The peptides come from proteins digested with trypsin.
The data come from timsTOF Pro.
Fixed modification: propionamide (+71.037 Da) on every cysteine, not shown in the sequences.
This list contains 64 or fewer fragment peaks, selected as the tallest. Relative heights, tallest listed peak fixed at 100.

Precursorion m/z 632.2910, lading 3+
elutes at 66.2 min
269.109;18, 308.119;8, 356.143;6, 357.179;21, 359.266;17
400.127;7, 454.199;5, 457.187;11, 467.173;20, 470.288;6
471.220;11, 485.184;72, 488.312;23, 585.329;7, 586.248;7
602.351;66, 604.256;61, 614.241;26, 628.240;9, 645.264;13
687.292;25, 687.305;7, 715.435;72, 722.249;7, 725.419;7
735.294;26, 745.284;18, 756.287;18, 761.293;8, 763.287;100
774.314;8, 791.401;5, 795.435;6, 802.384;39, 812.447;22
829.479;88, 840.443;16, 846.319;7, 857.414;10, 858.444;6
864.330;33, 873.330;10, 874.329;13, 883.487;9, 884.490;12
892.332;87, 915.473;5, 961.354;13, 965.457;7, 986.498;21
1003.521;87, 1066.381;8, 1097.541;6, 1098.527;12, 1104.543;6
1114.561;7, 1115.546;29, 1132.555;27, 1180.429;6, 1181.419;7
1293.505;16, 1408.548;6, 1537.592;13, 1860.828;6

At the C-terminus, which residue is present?
K, lysine.

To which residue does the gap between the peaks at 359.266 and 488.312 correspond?
The gap equals 129.046 and corresponds to glutamate (E), which has a residue mass of 129.043.

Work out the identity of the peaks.
m/z 359.27: y3+
m/z 488.31: y4+
m/z 602.35: y5+
m/z 715.44: y6+
m/z 829.48: y7+
m/z 1003.52: y8+
m/z 1132.56: y9+
m/z 269.11: b2+
m/z 356.14: b3+
m/z 485.18: b4+
m/z 763.29: b6+
m/z 892.33: b7+
m/z 1066.38: b8+
m/z 1180.43: b9+
m/z 1293.51: b10+
m/z 470.29: y4-H2O+
m/z 585.33: y5-NH3+
m/z 812.45: y7-NH3+
m/z 986.50: y8-NH3+
m/z 1114.56: y9-H2O+
m/z 1115.55: y9-NH3+
m/z 467.17: b4-H2O+
m/z 614.24: b5-H2O+
m/z 745.28: b6-H2O+
m/z 874.33: b7-H2O+
m/z 457.19: a4+
m/z 735.29: a6+
m/z 357.18: int. LNE
m/z 471.22: int. NLNE

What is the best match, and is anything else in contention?
  HMSEFMECNLNELVK - 99%

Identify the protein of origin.
Proteasome subunit alpha type-1 (PSMA1, P25786), residues 175 to 189.